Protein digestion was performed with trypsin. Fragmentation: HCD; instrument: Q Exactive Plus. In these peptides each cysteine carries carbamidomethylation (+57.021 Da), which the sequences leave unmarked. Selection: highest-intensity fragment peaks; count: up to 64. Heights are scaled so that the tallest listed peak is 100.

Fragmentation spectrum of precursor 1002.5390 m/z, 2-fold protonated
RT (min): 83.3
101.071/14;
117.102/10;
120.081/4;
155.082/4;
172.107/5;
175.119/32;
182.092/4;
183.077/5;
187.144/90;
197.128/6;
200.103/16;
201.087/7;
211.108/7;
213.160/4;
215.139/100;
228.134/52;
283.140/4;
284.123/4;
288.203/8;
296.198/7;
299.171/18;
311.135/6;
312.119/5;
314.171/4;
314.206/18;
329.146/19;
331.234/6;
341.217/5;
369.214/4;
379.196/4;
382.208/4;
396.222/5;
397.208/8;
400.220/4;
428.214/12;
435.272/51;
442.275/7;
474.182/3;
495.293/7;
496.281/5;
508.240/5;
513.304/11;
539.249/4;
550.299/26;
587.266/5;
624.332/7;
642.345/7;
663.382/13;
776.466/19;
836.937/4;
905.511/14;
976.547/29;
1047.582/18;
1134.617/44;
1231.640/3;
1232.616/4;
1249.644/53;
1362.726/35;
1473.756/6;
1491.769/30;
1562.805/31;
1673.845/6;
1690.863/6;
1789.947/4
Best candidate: unknown
Observed mass: 2003.063 Da